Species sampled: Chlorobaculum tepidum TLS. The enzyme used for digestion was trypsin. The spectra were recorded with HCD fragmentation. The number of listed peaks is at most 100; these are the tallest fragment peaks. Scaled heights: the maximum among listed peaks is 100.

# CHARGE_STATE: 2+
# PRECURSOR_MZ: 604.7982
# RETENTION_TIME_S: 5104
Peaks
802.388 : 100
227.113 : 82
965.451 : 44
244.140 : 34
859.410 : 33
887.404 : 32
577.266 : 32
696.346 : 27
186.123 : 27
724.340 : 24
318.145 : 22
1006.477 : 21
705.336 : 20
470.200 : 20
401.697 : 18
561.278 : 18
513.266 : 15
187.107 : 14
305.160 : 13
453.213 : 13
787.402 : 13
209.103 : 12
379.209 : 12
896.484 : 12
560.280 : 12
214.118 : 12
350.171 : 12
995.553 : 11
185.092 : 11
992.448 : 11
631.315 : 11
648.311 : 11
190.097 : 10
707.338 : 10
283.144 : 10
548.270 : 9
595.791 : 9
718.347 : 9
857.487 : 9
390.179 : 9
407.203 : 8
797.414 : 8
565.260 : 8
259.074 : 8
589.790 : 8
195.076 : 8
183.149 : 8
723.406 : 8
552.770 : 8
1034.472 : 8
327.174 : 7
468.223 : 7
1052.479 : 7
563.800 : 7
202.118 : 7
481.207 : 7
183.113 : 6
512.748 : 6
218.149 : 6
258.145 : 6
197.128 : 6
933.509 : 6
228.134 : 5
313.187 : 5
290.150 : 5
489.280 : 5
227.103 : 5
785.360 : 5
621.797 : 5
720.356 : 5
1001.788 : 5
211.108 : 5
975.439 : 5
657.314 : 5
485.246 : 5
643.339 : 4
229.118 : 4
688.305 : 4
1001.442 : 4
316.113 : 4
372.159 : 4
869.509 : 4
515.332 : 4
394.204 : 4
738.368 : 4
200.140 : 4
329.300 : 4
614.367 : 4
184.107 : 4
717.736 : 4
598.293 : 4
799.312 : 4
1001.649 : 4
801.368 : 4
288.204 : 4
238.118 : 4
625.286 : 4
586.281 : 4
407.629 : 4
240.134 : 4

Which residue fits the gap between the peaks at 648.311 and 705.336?
The step is 57.025; glycine (G) has residue mass 57.021 and matches it.

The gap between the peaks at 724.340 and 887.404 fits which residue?
The difference is 163.064, which corresponds to tyrosine (Y), residue mass 163.063.

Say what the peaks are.
- 485.246: y3
- 648.311: y4
- 705.336: y5
- 802.388: y6
- 401.697: y6++
- 965.451: y7
- 244.140: b2
- 407.203: b3
- 561.278: b5
- 724.340: b6
- 887.404: b7
- 1034.472: b8
- 305.160: y2-NH3
- 468.223: y3-NH3
- 688.305: y5-NH3
- 785.360: y6-NH3
- 552.770: y8-NH3++
- 227.113: b2-NH3
- 390.179: b3-NH3
- 379.209: a3
- 696.346: a6
- 859.410: a7
- 1006.477: a8
- 595.791: precursor-H2O++
- 318.145: int. YPG
- 481.207: int. YPGY

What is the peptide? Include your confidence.
SRYPGYYFR - secure

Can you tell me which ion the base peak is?
m/z 802.388 is identified as y6, representing the last 6 residues (PGYYFR), charge 1+.

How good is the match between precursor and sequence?
The deviation from the calculated m/z of 604.7960 is +3.6 ppm.

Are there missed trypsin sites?
The sequence shows 1: after R2.

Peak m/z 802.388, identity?
The peak at m/z 802.388 belongs to y6, i.e. the last 6 residues (PGYYFR), charge 1+.